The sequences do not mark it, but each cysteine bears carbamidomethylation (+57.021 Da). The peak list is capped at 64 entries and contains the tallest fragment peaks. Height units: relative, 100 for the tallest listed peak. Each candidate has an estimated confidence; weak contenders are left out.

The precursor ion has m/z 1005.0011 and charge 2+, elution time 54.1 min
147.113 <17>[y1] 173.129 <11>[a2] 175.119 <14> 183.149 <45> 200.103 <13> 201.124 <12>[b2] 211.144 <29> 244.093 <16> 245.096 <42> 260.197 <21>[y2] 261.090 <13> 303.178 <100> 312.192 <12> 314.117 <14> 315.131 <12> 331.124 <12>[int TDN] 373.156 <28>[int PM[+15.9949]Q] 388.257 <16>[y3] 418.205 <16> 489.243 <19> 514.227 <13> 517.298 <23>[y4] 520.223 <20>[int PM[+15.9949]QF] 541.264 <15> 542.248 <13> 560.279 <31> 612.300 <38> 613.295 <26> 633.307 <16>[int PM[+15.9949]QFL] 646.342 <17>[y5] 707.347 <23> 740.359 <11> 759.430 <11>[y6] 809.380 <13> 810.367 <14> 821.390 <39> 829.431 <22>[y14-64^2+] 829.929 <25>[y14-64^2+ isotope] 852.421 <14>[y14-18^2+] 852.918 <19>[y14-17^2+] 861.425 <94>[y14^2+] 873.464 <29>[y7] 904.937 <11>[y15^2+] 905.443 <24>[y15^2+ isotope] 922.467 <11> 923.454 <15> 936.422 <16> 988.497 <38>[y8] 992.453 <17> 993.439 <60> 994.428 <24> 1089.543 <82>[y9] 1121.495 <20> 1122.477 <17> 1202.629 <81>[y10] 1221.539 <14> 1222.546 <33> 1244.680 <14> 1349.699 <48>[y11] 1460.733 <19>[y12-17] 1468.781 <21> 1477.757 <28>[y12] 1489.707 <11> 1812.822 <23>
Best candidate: LSSPM[+15.9949]QFLTDNLEEQIK
Match confidence: 99%
Monoisotopic mass: 2007.9823 Da; Precursor error: +2.7 ppm; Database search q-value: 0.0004; Protein: 1-deoxy-D-xylulose-5-phosphate synthase (dxs, P73067); Protein positions: 194-210; Protein's organism: Synechocystis sp.; Precursor neutral mass: 2007.988 Da; Residues the ladder does not order: L1-S2, P4-M5

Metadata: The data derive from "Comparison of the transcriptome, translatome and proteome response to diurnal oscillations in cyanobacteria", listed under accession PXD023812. In terms of species, the sample is from Synechocystis sp. PCC 6803 substr. GT-I. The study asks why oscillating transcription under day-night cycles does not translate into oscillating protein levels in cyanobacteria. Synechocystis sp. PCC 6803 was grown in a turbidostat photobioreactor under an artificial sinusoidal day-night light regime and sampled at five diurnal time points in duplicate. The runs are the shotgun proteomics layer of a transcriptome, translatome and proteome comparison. The sample: strain: PCC 6803 substrain GT-I; material: cells; medium: BG-11; setting: turbidostat photobioreactor, artificial day-night light regime, 7% CO2. Digestion of the proteins employed trypsin. Fragment spectra were generated by HCD and measured on Q Exactive HF.